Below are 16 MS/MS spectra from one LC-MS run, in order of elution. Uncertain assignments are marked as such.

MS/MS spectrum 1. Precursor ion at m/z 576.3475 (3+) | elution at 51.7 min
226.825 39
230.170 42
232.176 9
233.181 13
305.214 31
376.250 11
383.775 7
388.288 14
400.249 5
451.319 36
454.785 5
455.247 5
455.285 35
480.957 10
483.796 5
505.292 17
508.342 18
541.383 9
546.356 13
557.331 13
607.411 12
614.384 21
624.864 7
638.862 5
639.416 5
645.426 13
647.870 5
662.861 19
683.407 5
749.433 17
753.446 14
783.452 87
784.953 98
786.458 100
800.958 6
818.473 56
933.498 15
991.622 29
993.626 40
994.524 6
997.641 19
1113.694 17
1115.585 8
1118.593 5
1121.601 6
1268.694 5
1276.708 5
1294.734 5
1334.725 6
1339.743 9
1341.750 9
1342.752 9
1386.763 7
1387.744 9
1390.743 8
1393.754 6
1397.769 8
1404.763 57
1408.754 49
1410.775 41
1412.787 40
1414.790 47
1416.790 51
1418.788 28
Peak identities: y1 +K[+304.2071] 451.319, y2 +Y 614.384, y4 +GF 818.473, y5 +D 933.498, y6^2 +K[+304.2071] 683.407, b3^2 +[+304.2071]-GK[+304.2071]D 455.285, b4^2 +G 483.796, b5^2 +F 557.331, b6 +Y 1276.708, b6^2 638.862, cleaved tag 305.214
First choice: [+304.2071]-GK[+304.2071]DGFYK[+304.2071]
Confidence: fairly high, 90%

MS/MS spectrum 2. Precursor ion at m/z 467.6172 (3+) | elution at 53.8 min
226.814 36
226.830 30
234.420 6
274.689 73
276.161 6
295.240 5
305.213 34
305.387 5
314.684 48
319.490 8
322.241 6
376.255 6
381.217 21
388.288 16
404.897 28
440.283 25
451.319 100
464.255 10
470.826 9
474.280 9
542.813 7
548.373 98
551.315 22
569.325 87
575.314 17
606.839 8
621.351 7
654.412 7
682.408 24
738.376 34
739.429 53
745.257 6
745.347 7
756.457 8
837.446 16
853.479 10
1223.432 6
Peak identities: y1 +K[+304.2071] 451.319, y2 +P 548.373, y2^2 274.689, b2 +[+304.2071]-YT 569.325, b3 +L 682.408, b4 +G 739.429, b5 +N 853.479, b2-18 551.315, a1 440.283, a3 654.412, cleaved tag 305.213
First choice: [+304.2071]-YTLGNPK[+304.2071]
Confidence: fairly high, 95%

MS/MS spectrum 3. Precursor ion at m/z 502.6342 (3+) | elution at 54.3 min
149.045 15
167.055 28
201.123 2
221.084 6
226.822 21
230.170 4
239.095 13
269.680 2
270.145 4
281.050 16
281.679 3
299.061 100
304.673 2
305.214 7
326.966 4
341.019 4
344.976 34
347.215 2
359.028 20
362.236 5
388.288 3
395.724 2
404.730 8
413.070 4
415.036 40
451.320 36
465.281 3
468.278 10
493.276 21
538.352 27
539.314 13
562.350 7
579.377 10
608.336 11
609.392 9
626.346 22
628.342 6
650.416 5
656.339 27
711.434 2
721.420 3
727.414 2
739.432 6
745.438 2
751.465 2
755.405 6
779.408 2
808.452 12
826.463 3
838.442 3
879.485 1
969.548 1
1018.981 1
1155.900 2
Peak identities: y1 +K[+304.2071] 451.320, y2 +S 538.352, y2^2 269.680, y3 +A 609.392, b1 +[+304.2071]-Y 468.278, b2 +A 539.314, b3 +S 626.346, b4 +L 739.432, b5 +S 826.463, b3-18 608.336, b4-18 721.420, b5-18 808.452, b6-18 879.485, a4 711.434, cleaved tag 305.214
First choice: [+304.2071]-YASLSAASK[+304.2071]
Confidence: high, 99%
Probable co-eluting peptide: [+304.2071]-GMYVTAQK[+304.2071]/3 at m/z 502.63, with b2 493.276, y2 579.377, y3 650.416, b3 656.339, y4 751.465, b4 755.405

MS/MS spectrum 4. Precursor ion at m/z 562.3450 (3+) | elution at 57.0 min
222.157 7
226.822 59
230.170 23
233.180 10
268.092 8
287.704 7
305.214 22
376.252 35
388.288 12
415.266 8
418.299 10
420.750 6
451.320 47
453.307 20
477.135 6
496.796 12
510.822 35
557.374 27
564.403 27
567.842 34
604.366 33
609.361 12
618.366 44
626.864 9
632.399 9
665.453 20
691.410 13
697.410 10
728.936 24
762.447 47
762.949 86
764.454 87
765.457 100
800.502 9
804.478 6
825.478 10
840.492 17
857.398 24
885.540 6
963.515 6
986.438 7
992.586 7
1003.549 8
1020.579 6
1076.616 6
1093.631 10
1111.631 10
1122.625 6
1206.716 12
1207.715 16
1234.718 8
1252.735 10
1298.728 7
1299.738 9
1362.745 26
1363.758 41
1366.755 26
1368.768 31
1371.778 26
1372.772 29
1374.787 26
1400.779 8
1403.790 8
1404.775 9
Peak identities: y1 +K[+304.2071] 451.320, y2 +L 564.403, y3 +T 665.453, y5 +GY 885.540, y7 +PE 1111.631, b1 +[+304.2071]-L 418.299, b2^2 +R 287.704, b4 +PE 800.502, b6 +GY 1020.579, b8 +TL 1234.718, y7-18 1093.631, b2-17 557.374, b5-17 840.492, b5-17^2 420.750, b6-17 1003.549, a6 992.586, a8 1206.716, cleaved tag 305.214, a8+i 1207.715
First choice: [+304.2071]-LRPEGYTLK[+304.2071]
Confidence: high, 99%

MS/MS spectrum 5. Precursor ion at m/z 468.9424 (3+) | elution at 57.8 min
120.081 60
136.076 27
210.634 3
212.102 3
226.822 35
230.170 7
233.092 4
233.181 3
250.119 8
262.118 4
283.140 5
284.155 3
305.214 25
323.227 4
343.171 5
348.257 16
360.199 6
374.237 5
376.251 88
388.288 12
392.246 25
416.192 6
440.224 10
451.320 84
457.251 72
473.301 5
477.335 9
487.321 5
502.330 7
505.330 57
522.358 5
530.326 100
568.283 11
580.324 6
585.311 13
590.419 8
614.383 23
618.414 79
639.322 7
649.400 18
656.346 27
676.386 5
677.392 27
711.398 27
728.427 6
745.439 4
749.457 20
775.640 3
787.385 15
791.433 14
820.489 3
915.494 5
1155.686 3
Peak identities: y1 +K[+304.2071] 451.320, y2 +Y 614.383, y3 +N 728.427, b1 +[+304.2071]-A 376.251, b2 +P 473.301, b3 +G 530.326, b4 +F 677.392, b5 +N 791.433, y3-17 711.398, y5-17 915.494, a1 348.257, a3 502.330, a4 649.400, internal-FN 262.118, internal-PGFN 416.192, imm(F) 120.081, imm(Y) 136.076, cleaved tag 305.214
First choice: [+304.2071]-APGFNYK[+304.2071]
Confidence: high, 99%

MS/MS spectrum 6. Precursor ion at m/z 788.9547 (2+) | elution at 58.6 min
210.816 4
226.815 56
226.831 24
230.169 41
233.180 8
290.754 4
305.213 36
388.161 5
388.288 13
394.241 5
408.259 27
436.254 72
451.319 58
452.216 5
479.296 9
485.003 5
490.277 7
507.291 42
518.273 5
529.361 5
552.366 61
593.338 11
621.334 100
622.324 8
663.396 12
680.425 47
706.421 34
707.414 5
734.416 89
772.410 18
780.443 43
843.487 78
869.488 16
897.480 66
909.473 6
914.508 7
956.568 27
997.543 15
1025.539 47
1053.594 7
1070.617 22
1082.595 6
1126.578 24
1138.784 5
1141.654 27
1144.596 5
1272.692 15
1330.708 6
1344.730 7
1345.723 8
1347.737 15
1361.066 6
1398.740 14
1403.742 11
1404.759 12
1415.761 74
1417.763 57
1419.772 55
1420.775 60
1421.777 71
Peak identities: y1 +K[+304.2071] 451.319, y2 +T 552.366, y3 +Q 680.425, y4 +Y 843.487, y5 +I 956.568, y6 +N 1070.617, y7 +A 1141.654, b1 +[+304.2071]-M 436.254, b2 +A 507.291, b3 +N 621.334, b4 +I 734.416, b5 +Y 897.480, b6 +Q 1025.539, b7 +T 1126.578, y3-17 663.396, y6-17 1053.594, a1 408.259, a2 479.296, a3 593.338, a4 706.421, a5 869.488, a6 997.543, precursor-17^2 780.443, cleaved tag 305.213
First choice: [+304.2071]-MANIYQTK[+304.2071]
Confidence: high, 99%

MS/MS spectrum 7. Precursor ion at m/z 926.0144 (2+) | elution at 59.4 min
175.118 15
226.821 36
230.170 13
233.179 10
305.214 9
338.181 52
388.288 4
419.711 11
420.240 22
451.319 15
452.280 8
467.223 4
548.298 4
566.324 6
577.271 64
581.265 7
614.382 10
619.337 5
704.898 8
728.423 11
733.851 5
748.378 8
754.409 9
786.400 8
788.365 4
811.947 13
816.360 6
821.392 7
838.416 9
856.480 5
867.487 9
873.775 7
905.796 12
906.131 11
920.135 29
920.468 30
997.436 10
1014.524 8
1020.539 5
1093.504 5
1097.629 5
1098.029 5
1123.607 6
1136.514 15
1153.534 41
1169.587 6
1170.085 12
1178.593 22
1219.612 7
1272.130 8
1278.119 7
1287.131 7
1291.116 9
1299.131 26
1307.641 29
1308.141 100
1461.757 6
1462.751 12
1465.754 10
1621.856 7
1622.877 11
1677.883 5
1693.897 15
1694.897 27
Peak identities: y1 +K[+304.2071] 451.319, y2 +Y 614.382, y3 +N 728.423, y4 +Q 856.480, y6 +LQ 1097.629, b1 +[+304.2071]-F 452.280, b2 +N 566.324, b4 +ST 754.409, b5 +L 867.487, b7 +QQ 1123.607, cleaved tag 305.214
First choice: [+304.2071]-FNSTLQQNYK[+304.2071]
Confidence: fairly high, 90%
Probable co-eluting peptide: [+304.2071]-DQAEK[+304.2071]EVVDWETRNEYR/3 at m/z 925.81, with y1 175.118, y2 338.181, y3 467.223, b2 548.298, y4 581.265, b3 619.337, b4 748.378, y6 838.416, y8 1153.534, b9 1622.877

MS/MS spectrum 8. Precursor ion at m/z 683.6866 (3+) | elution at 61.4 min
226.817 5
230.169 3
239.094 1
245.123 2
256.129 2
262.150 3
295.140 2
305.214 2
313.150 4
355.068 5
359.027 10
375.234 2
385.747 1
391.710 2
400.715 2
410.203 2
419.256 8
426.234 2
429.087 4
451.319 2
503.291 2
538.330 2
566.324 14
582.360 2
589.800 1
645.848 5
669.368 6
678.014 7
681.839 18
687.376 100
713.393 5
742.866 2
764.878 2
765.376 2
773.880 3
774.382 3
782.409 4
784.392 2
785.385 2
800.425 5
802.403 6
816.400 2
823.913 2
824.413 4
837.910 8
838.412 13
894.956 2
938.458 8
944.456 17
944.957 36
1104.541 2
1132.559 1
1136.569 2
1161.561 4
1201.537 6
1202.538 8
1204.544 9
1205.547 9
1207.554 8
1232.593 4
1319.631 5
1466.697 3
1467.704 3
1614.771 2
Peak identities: y2 +SR 262.150, y3 +I 375.234, y4 +Q 503.291, y6 +PS 687.376, y7 +D 802.403, y10^2 +GYR 589.800, b1 +[+304.2071]-N 419.256, b2 +F 566.324, b3 +F 713.393, b4 +S 800.425, b9^2 681.839, b11^2 +PS 773.880, b12^2 +Q 837.910, y2-17 245.123, y6-18 669.368, y7-18 784.392, y9-17 1104.541, y10-17 1161.561, y11-17 1232.593, y12-17 1319.631, y13-17 1466.697, b4-18 782.409, b11-18^2 764.878, b11-17^2 765.376, a2 538.330, precursor-17^3 678.014, internal-PSQ-18 295.140, internal-PSQ 313.150, internal-PSQI 426.234, cleaved tag 305.214, b11^2+i 774.382, b12^2+i 838.412, y13-17+i 1467.704
First choice: [+304.2071]-NFFSAGYRDPSQISR
Confidence: high, 99%

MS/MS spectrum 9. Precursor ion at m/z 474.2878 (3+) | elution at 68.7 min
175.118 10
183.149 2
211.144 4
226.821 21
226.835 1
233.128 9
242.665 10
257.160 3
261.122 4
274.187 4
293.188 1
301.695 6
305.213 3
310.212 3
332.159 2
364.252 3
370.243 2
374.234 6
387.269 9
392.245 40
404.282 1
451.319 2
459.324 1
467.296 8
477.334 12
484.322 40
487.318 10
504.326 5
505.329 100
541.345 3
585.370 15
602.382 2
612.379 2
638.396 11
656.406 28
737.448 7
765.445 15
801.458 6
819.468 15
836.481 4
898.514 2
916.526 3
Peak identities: y1 +R 175.118, y2 +V 274.187, y3 +L 387.269, y4 +P 484.322, y4^2 242.665, y5 +T 585.370, y5^2 293.188, y6 +A 656.406, y7 +Y 819.468, y8 +P 916.526, b1 +[+304.2071]-S 392.245, b2 +L 505.329, b3 +P 602.382, b4 +Y 765.445, b5 +A 836.481, y2-17 257.160, y3-17 370.243, y4-17 467.296, y6-18 638.396, y7-18 801.458, y8-18 898.514, b2-18 487.318, a1 364.252, a2 477.334, a4 737.448, internal-LP-28 183.149, internal-LP 211.144, internal-PY-28 233.128, internal-PY 261.122, internal-PLV 310.212, internal-PYA 332.159, cleaved tag 305.213
First choice: [+304.2071]-SLPYATPLVR
Confidence: high, 99%

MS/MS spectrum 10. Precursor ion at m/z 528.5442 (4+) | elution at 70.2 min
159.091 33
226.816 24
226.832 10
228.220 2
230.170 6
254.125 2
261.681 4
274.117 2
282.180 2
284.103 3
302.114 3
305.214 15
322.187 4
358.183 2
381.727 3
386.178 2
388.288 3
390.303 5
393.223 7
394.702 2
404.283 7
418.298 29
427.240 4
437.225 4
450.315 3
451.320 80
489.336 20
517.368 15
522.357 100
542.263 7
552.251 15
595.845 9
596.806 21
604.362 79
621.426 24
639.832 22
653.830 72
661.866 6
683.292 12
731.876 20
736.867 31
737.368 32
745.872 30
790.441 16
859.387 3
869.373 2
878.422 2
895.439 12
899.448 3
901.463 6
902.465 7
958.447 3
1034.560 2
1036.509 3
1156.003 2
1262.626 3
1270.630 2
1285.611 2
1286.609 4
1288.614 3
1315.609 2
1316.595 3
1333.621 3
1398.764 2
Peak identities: y1 +K[+304.2071] 451.320, y2 +A 522.357, y2^2 261.681, y3 +V 621.426, y8^2 595.845, b1 +[+304.2071]-L 418.298, b2 +A 489.336, b3 +D 604.362, b4 +W 790.441, b6 +MD 1036.509, b7^2 +R 596.806, b8^2 +N 653.830, b10^2 +PS 745.872, b10-18^2 736.867, a1 390.303, internal-DW-28 274.117, internal-DW 302.114, internal-DRN 386.178, imm(W) 159.091, cleaved tag 305.214, b10-18^2+i 737.368
First choice: [+304.2071]-LADWMDRNPSVAK[+304.2071]
Confidence: high, 99%

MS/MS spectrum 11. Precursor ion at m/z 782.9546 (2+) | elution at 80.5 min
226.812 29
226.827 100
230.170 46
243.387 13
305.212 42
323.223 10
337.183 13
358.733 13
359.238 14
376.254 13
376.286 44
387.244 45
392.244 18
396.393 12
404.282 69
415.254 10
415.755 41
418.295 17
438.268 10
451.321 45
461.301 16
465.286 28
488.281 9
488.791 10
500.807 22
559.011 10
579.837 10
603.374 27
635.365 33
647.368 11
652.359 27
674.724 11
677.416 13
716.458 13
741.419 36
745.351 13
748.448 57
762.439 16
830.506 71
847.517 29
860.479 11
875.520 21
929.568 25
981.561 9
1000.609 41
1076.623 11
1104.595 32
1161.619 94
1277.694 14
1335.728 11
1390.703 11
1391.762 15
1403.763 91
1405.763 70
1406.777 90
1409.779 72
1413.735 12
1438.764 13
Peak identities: y3 +ALR 359.238, y4 +E 488.281, y8 860.479, y10 +PF 1104.595, y11 +G 1161.619, b1 +[+304.2071]-V 404.282, b2 +G 461.301, b5 +PFG 762.439, b6 +L 875.520, b10 1277.694, y6-17^2 337.183, a1 376.286, cleaved tag 305.212
First choice: [+304.2071]-VGPFGLTTEALR
Confidence: high, 99%

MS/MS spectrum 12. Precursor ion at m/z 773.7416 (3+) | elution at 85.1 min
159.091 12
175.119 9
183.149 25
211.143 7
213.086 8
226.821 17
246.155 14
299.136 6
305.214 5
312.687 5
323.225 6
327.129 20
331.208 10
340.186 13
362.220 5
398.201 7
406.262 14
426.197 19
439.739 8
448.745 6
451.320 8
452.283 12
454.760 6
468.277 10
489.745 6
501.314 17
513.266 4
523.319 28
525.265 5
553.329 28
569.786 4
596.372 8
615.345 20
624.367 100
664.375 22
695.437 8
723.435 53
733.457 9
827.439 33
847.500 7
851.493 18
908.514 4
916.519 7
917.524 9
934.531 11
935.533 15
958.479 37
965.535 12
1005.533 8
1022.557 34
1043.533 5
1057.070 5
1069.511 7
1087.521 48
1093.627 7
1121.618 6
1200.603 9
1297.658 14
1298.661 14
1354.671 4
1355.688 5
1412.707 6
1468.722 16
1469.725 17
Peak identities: y1 +R 175.119, y3 +GV 331.208, y5 +GL 501.314, y6 +Y 664.375, y7 +Y 827.439, y8 +M 958.479, y9 +E 1087.521, y10 +I 1200.603, y11 +P 1297.658, y12 +G 1354.671, y14 +GG 1468.722, b1 +[+304.2071]-T 406.262, b2 +F 553.329, b3 +A 624.367, b4 +V 723.435, b5 +Q 851.493, b6 +G 908.514, b7 +G 965.535, b8 +G 1022.557, y9-18 1069.511, b8-17 1005.533, a3 596.372, a4 695.437, internal-PI-28 183.149, internal-PI 211.143, internal-PIE 340.186, cleaved tag 305.214, y11+i 1298.661, y14+i 1469.725
First choice: [+304.2071]-TFAVQGGGPIEMYYGLGVR
Confidence: high, 99%

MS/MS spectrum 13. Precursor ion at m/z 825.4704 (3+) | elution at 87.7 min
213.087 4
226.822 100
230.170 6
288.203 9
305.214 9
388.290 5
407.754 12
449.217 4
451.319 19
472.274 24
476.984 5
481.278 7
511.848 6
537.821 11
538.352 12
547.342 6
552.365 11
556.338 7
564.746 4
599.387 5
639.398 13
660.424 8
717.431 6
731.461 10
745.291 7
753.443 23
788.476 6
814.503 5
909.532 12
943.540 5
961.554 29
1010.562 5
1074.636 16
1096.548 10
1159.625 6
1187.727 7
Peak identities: y1 +K[+304.2071] 451.319, y2 +S 538.352, y3 +T 639.398, y4 +N 753.443, y6 +GV 909.532, y8 +SY 1159.625, b2 +[+304.2071]-EI 547.342, b3 +L 660.424, b4 +A 731.461, b6 +TE 961.554, b7 +L 1074.636, b8 +L 1187.727, b5-18 814.503, b6-18 943.540, cleaved tag 305.214
First choice: [+304.2071]-EILATELLQSYGVNTSK[+304.2071]
Confidence: high, 99%

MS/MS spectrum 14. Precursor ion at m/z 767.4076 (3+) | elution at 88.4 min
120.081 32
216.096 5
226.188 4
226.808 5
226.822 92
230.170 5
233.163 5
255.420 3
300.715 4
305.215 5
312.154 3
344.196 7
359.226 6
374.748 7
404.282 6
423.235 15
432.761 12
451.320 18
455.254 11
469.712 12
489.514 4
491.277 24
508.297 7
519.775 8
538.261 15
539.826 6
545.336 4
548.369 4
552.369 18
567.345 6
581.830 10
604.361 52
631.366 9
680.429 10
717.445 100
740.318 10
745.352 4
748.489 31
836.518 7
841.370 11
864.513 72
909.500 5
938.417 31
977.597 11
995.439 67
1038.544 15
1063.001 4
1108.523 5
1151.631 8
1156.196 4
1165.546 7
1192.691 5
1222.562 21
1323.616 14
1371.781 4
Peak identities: y3 +FTR 423.235, y4 +D 538.261, y6 +SD 740.318, y7 +T 841.370, y8 +P 938.417, y8^2 469.712, y9 +G 995.439, y10 +L 1108.523, y11 +G 1165.546, y12 +G 1222.562, y13 +T 1323.616, b2 +[+304.2071]-AD 491.277, b3 +L 604.361, b4 +I 717.445, b5 +F 864.513, b6 +I 977.597, b9 +TGG 1192.691, a5 836.518, internal-TGG 216.096, imm(F) 120.081, cleaved tag 305.215
First choice: [+304.2071]-ADLIFITGGLGPTSDDFTR
Confidence: low, 50%
Other contenders: [+304.2071]-ADLLFITGGLGPTSDDFTR - low, 50%

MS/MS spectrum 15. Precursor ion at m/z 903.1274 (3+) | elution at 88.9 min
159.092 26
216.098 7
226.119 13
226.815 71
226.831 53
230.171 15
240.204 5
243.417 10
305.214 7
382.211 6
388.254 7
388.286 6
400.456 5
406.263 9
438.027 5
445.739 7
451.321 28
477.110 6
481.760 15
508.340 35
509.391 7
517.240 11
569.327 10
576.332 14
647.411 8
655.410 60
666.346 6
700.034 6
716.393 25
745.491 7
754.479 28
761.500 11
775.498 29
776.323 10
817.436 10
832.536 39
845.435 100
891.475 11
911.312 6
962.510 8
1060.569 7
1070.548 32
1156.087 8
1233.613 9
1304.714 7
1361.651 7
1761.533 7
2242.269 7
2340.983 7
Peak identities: y1 +K[+304.2071] 451.321, y2 +G 508.340, y3 +F 655.410, y4 +V 754.479, b1 +[+304.2071]-T 406.263, b2 +Y 569.327, b3 +F 716.393, b4 +E 845.435, b6 +PQ 1070.548, b7 +Y 1233.613, a4 817.436, internal-QS 216.098, internal-PQ 226.119, internal-PQYQ 517.240, imm(W) 159.092, cleaved tag 305.214
First choice: [+304.2071]-TYFEPQYQSGDWFVFGK[+304.2071]
Confidence: high, 99%

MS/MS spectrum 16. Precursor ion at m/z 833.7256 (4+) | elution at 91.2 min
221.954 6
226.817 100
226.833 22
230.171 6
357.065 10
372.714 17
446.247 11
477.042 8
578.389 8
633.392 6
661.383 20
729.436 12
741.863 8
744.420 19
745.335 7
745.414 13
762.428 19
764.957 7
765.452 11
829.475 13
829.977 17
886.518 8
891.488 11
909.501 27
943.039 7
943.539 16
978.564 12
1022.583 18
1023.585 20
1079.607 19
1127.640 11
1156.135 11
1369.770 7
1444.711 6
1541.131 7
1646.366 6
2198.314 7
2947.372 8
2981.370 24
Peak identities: y8^2 729.436, y9^2 +A 764.957, y10^2 +E 829.475, y12^2 +NI 943.039, y13^2 +A 978.564, b4 661.383, b5 +T 762.428, b6 +F 909.501, b7 +I 1022.583, b8 +G 1079.607, b5-18 744.420, b6-18 891.488, a4 633.392, y9^2+i 765.452, y10^2+i 829.977, b7+i 1023.585
First choice: [+304.2071]-DAGITFIGPTVANIEAMGDK[+304.2071]LSAK[+304.2071]
Confidence: fairly high, 90%

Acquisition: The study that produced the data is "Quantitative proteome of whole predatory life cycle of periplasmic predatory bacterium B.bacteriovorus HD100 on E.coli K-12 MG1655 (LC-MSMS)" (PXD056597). The sample was prepared from Bdellovibrio bacteriovorus HD100. Recorded for this sample: strain: HD100 and K-12 MG1655; material: cell pellet; genotype: wild type; medium: Ca/HEPES buffer. Enzyme: trypsin. Mass spectrometer used: Orbitrap Fusion Lumos.